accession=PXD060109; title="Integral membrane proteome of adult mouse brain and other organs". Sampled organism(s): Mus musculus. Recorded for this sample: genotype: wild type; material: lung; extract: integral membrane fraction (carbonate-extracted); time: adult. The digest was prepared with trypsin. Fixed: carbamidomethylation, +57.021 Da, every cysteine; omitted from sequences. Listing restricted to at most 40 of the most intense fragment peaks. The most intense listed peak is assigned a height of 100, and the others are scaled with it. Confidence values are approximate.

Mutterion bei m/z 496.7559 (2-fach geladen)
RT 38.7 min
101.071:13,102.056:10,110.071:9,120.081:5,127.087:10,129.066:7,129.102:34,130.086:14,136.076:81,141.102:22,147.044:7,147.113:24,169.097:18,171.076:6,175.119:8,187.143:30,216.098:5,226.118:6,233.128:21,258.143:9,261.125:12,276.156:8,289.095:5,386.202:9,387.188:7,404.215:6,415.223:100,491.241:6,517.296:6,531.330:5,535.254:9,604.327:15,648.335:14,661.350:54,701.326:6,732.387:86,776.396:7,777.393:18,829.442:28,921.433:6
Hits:
1. YPAGSLQEK | near certain
Elemental formula: C44H69N11O15
Precursor error: -0.2 ppm
Matched intensity: 78%
Bonds covered: 8 of 8
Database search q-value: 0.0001
Protein: Protein 4.2 (Epb42, P49222)
Taxon: Mus musculus
Peak labels:
m/z 147.113: y1 +K
m/z 276.156: y2 +E
m/z 404.215: y3 +Q
m/z 517.296: y4 +L
m/z 604.327: y5 +S
m/z 661.350: y6 +G
m/z 732.387: y7 +A
m/z 829.442: y8 +P
m/z 415.223: y8^2+
m/z 261.125: b2 +YP
m/z 129.102: y1-18
m/z 130.086: y1-17
m/z 258.143: y2-18
m/z 386.202: y3-18
m/z 387.188: y3-17
m/z 233.128: a2
m/z 141.102: int. PA-28
m/z 169.097: int. PA
m/z 226.118: int. PAG
m/z 101.071: imm(Q)
m/z 102.056: imm(E)
m/z 136.076: imm(Y)
Another precursor seems to contribute: AGSELCEVK [z=2] - b2 129.066, b3 216.098, y4 535.254, y5 648.335, y8 921.433